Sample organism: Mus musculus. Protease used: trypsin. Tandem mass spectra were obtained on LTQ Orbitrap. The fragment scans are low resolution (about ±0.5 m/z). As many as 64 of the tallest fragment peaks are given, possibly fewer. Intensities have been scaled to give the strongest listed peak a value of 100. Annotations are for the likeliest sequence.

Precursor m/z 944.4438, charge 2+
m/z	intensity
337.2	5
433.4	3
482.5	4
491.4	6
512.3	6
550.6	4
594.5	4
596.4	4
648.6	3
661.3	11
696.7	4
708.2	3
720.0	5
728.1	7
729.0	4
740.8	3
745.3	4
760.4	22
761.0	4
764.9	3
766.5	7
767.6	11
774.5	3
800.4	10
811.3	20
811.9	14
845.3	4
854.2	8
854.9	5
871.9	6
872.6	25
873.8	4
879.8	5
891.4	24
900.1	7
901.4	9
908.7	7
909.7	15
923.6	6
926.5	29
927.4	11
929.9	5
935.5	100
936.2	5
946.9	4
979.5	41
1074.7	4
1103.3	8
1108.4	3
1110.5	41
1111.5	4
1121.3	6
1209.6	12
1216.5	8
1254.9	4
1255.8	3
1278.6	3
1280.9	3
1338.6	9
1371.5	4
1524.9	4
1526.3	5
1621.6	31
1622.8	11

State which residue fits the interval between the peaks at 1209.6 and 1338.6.
The difference is 129.0, which corresponds to glutamate (E), residue mass 129.0.

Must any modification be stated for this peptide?
Yes. To be listed: a heavy SILAC label on R14.

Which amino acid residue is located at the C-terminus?
Arginine, symbol R.

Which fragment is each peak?
y3 +FYR[Label:13C(6)]: 491.4
y5 +LY: 767.6
y7 +PD: 979.5
y8 +M: 1110.5
y9 +V: 1209.6
y10 +E: 1338.6
y11 +W: 1524.9
y12 +P: 1621.6
y12²⁺: 811.3
b7: 909.7
b9 +PD: 1121.3
b5-H2O: 661.3
b6-H2O: 760.4
b7-H2O: 891.4
b9-H2O: 1103.3
b10-H2O: 1216.5
precursor-H2O²⁺: 935.5
y8+i: 1111.5

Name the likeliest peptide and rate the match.
* EHPWEVMPDLYFYR[Label:13C(6)] (0.99)

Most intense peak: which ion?
That's precursor-H2O²⁺ at m/z 935.5, in other words the whole peptide after loss of water.

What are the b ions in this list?
b7 and b9.